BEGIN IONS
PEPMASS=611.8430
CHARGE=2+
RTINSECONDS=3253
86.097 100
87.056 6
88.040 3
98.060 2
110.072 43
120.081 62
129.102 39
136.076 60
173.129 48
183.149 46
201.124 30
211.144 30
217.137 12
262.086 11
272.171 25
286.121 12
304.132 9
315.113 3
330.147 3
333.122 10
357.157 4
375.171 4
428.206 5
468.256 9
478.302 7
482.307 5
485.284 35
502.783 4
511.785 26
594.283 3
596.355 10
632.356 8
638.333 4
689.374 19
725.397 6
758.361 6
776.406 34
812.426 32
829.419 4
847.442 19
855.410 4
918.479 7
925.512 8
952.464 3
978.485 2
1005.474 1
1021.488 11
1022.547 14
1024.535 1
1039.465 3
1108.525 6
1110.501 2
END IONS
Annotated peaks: imm L/I (86.097); a2 (173.129); b2 (201.124); y4 (482.307); y10-18^2+ (502.783); y10^2+ (511.785); y6 (596.355); y7 (725.397); y8 (812.426); y9 (925.512); y10 (1022.547)
Suggested sequence: SLPLSEGGPPLR 98%
Precursor mass error: -0.2 ppm
Matched intensity: 33%
Cleavages seen: 6 of 11
Protein's organism: Mus musculus
Stretches of unproven order: S1-L2, P9-R12

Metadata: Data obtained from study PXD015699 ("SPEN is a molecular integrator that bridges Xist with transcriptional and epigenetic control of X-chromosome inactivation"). Sample from Mus musculus. Sample details: material: nuclear extract; extract: GFP-trap immunoprecipitate. Proteolytic enzyme: trypsin. Run on Q Exactive HF-X, fragmented with HCD.